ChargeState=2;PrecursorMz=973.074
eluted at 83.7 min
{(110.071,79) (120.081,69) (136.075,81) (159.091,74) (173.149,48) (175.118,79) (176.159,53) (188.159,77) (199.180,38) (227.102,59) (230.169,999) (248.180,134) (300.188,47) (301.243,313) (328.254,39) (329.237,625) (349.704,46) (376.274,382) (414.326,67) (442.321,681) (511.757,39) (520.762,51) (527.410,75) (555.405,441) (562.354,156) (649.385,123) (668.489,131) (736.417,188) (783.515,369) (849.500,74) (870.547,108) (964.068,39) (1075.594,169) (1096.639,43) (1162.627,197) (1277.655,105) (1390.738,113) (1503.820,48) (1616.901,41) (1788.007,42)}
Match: [TMT6plex]-VLIIDSPEISSWK[TMT6plex]
Reliability: high, 99%
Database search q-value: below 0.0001; Organism: Mus musculus; Measured neutral mass: 1944.133 Da; Residues the ladder does not order: P7-E8
Labelled peaks: 230.17 whole tag | 442.32 b2 | 329.24 b1 | 555.41 b3 | 376.27 y1 | 783.52 b5 | 301.24 a1 | 1162.63 y8 | 736.42 y4 | 1075.59 y7 | 562.35 y2 | 668.49 b4 | 649.39 y3 | 1390.74 y10 | 870.55 b6 | 1277.66 y9 | 527.41 a3 | 849.50 y5 | 159.09 W immonium | 414.33 a2 | 227.10 int(PE) | 1503.82 y11 | 1096.64 b8 | 1616.90 y12 | 964.07 p-H2O(2+)

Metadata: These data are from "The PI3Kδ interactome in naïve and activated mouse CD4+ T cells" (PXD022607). The sample is from Mus musculus. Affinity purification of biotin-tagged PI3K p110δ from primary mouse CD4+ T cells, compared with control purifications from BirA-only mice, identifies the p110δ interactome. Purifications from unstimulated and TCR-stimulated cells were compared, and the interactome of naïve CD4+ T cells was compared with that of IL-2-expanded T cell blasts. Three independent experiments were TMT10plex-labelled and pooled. Experimental condition: material: CD4+ T cell blasts; extract: streptavidin affinity purification; mixed: p110δ-AviTag vs control pull-down, unstimulated vs TCR-stimulated. Cleaved with trypsin. Mass spectrometer Q Exactive Plus, fragmentation HCD.